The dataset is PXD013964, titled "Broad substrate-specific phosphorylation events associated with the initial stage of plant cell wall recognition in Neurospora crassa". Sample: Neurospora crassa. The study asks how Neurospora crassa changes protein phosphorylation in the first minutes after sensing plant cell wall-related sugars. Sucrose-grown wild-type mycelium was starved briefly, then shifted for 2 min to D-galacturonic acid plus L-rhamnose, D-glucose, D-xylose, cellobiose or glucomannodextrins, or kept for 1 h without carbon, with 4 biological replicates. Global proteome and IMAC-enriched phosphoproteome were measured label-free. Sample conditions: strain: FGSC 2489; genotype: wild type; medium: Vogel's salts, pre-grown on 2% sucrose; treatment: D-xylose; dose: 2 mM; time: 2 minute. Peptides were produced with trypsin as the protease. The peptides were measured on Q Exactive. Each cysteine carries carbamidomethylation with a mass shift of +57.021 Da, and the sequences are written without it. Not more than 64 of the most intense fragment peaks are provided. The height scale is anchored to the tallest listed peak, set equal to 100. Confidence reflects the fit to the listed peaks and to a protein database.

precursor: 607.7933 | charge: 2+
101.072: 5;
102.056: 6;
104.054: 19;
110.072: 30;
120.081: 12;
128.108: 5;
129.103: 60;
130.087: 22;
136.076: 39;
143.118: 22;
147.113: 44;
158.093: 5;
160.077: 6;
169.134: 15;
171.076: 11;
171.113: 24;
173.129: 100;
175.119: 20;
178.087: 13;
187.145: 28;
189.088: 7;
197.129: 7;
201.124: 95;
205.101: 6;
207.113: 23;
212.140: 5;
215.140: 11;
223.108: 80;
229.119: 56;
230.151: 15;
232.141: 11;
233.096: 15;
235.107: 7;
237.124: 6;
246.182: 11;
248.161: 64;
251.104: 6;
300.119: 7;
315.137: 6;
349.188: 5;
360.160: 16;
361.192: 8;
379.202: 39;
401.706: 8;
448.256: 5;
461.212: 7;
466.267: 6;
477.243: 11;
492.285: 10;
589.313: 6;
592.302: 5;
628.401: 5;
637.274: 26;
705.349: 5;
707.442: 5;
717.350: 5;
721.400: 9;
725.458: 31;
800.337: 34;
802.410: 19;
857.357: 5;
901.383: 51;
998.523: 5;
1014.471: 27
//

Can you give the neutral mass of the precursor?
A neutral mass of 1213.572 Da follows from (m/z − 1.00728) × 2.

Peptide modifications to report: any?
No modifications to list.

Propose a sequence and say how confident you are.
1. SIITYCNSTR 99%

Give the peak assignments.
175.119 (y1), 477.243 (y4), 637.274 (y5), 800.337 (y6), 901.383 (y7), 1014.471 (y8), 201.124 (b2), 158.093 (y1-NH3), 173.129 (a2), 136.076 (imm. Y)